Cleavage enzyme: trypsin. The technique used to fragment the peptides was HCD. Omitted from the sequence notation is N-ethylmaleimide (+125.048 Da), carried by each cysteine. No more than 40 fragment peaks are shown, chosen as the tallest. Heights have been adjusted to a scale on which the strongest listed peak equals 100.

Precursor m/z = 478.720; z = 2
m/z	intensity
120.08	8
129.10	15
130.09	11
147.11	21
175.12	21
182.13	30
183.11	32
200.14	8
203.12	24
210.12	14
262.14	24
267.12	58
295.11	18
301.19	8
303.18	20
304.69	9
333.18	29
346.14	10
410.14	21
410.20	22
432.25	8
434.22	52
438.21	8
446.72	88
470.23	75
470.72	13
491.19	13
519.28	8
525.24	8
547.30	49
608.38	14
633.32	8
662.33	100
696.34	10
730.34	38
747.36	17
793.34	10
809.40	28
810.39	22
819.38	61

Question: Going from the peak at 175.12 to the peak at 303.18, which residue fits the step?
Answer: Gap of 128.06 observed, consistent with residue mass 128.06 for glutamine (Q).

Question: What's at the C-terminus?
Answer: Arginine (R).

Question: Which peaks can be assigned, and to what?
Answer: y(1) +R (175.12) | y(2) +Q (303.18) | y(3) +M (434.22) | y(4) +I (547.30) | y(5) +D (662.33) | y(6) +F (809.40) | b(2) +M(ox)F (295.11) | b(3) +D (410.14) | b(3)-CH4SO (346.14) | a(2) (267.12) | precursor-CH4SO(2+) (446.72) | imm. F (120.08)

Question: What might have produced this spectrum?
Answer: M(ox)FDIMQR
How sure: 99%